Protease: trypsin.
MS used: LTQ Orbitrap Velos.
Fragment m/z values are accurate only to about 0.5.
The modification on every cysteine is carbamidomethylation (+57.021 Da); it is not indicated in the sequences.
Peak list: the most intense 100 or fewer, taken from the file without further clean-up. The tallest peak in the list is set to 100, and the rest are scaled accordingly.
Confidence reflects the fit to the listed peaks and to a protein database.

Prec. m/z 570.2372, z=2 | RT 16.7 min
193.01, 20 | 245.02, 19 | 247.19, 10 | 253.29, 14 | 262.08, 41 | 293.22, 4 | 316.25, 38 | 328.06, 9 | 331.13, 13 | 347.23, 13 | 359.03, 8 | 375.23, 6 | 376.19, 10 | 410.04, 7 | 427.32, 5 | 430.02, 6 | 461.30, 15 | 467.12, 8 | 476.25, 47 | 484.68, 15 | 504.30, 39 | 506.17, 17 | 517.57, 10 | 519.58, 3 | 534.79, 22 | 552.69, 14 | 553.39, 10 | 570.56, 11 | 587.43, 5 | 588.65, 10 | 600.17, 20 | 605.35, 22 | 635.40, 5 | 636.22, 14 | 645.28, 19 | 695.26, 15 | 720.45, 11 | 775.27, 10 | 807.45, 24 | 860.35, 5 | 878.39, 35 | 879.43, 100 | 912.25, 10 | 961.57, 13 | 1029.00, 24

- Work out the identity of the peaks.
  262.08 b2
347.23 y3
476.25 y4
587.43 y5-H2O
605.35 y5
636.22 a6
720.45 y6
775.27 b7-H2O
807.45 y7
860.35 y8-H2O
878.39 y8

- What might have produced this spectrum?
  CTASDEETAR
Assignment confidence: 98%

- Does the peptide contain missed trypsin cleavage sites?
  Zero missed sites.

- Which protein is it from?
  Glutamate--cysteine ligase (CGC20_38955, Q67BG3), residues 565 to 574; it is shared, with other genes numbering 1.

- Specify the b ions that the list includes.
  b2.

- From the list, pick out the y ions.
  y3, y4, y5, y6, y7 and y8.